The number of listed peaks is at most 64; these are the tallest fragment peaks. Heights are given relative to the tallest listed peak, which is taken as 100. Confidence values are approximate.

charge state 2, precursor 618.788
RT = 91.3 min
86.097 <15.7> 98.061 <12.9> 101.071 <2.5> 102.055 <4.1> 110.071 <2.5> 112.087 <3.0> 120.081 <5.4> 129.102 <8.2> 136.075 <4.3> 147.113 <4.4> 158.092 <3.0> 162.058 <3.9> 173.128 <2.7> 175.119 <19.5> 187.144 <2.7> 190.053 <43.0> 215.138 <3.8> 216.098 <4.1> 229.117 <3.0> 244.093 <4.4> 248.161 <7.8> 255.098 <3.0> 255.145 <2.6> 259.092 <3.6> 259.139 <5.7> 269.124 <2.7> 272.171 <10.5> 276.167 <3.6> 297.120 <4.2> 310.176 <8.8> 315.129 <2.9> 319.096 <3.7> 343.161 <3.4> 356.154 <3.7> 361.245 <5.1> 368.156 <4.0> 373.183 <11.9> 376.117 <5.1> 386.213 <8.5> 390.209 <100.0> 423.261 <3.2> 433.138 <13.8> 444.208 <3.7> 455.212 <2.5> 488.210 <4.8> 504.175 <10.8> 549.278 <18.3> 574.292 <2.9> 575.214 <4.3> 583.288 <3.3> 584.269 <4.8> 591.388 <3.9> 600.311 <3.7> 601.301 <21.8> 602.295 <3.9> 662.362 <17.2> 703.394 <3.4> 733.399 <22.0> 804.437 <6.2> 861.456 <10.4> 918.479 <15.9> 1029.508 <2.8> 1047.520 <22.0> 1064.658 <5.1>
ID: (+42.01)-M(+15.99)EGGAALYNPR
Conf.: 99%
Modifications: acetylation on the N-terminus and oxidation on M1
Calculated monoisotopic mass: 1235.5605 Da
Backbone bonds with an ion: 10 of 10
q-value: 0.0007
Measured neutral mass: 1235.561 Da
Stretches of unproven order: none
Fragment assignments: Imm-L/I at 86.097, Imm-E at 102.055, Imm-R-NH3 at 112.087, Imm-Y at 136.075, y1-NH3 at 158.092, a1 at 162.058, y1 at 175.119, b1 at 190.053, int EGG at 244.093, b2-CH4SO at 255.098, y2-NH3 at 255.145, y2 at 272.171, int EGGA at 315.129, b2 at 319.096, b3 at 376.117, y3 at 386.213, b4 at 433.138, b5 at 504.175, y4 at 549.278, b6 at 575.214, y5 at 662.362, y6 at 733.399, y7 at 804.437, y8 at 861.456, y9 at 918.479, y10-H2O at 1029.508, y10 at 1047.520

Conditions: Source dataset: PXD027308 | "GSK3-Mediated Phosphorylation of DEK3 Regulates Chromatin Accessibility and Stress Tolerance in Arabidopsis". The sample material stems from Arabidopsis thaliana. The sample: material: seedling nuclei; time: 10 days old; genotype: DEK3 T313A-GFP (phospho-null); treatment: GFP immunoprecipitation; extract: anti-GFP pull-down of cross-linked nuclear extract. The enzyme used for digestion was trypsin. Spectra were acquired by HCD fragmentation; the instrument was Q Exactive.